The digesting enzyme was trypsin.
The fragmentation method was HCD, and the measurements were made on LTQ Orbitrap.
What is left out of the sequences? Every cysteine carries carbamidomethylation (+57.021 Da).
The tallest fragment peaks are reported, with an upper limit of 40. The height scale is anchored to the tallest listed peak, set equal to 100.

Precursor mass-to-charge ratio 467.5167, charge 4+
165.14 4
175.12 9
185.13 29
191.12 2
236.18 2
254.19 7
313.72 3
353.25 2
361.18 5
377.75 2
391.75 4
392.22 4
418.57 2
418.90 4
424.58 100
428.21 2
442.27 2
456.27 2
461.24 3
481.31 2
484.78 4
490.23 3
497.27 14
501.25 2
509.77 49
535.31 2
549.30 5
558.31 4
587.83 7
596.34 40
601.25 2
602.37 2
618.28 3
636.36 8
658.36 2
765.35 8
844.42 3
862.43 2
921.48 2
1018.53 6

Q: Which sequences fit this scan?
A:
#1 [+28.0313]-APK[+28.0313]QDPK[+28.0313]PK[+28.0313]FQEGER	90%

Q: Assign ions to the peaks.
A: {"y1": 175.12, "internal PK[+28.0313]": 254.19, "b3": 353.25, "y3": 361.18, "y9^3": 392.22, "y10^3": 424.58, "y7^2": 461.24, "b4": 481.31, "y4": 490.23, "internal PK[+28.0313]QD": 497.27, "y8-NH3^2": 501.25, "y8^2": 509.77, "y9^2": 587.83, "b5": 596.34, "y5": 618.28, "y10^2": 636.36, "internal PK[+28.0313]FQE": 658.36, "y6": 765.35, "y7": 921.48, "y8": 1018.53}

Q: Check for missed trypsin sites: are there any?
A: Missed sites: 0.

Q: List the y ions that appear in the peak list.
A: y1, y3, y4, y5, y6, y7, y8, y9 and y10.

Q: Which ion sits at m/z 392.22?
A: That's y9^3 at m/z 392.22, in other words the last 9 residues (KPKFQEGER), charge 3+.

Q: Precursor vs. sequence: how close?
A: Since the calculated m/z is 467.5164, the error works out to +0.7 ppm.